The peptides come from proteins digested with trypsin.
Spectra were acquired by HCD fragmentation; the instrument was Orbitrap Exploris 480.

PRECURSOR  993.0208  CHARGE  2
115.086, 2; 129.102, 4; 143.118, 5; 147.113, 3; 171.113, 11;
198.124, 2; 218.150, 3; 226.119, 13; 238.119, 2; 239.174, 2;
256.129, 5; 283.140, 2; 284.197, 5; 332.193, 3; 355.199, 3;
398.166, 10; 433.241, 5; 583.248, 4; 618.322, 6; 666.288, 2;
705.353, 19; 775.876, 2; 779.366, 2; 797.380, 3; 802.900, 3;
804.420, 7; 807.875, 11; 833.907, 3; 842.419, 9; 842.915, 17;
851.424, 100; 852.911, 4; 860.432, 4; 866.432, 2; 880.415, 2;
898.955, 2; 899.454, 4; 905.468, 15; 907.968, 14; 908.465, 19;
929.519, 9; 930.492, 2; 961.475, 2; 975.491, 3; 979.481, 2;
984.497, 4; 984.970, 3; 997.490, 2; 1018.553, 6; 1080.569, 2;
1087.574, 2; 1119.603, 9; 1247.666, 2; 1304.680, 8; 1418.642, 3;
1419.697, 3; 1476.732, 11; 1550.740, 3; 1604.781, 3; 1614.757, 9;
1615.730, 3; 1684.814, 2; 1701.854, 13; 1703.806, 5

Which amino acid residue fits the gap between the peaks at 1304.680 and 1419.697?
The gap equals 115.017 and corresponds to aspartate (D), which has a residue mass of 115.027.

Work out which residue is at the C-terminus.
Lysine, written K.

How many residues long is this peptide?
It has 20 residues.

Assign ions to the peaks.
147.113 → y1
218.150 → y2
332.193 → y3
433.241 → y4
618.322 → y6
705.353 → y7
804.420 → y8
905.468 → y9
1018.553 → y10
1119.603 → y11
1247.666 → y12
1304.680 → y13
1419.697 → y14
1476.732 → y15
1604.781 → y16
802.900 → y16^2+
1701.854 → y17
851.424 → y17^2+
907.968 → y18^2+
171.113 → b2
284.197 → b3
866.432 → b9
1080.569 → b11
129.102 → y1-18
1684.814 → y17-17
842.419 → y17-18^2+
842.915 → y17-17^2+
898.955 → y18-18^2+
899.454 → y18-17^2+
143.118 → a2
984.497 → p-17^2+
198.124 → int. PQ-28
226.119 → int. PQ
283.140 → int. PQG
398.166 → int. PQGD
583.248 → int. PQGDGQ
908.465 → y18^2+ isotope

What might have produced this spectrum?
GILPQGDGQTLTVSGQTNAK (prob. 0.99)

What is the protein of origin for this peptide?
Outer membrane protein assembly factor BamA (bamA, A0A415N7W1, Bacteroides intestinalis), residues 496 to 515; number of other genes with the same peptide: 1.

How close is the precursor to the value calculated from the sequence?
We calculate m/z 993.0185, so the error is +2.3 ppm.

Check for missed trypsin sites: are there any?
None present.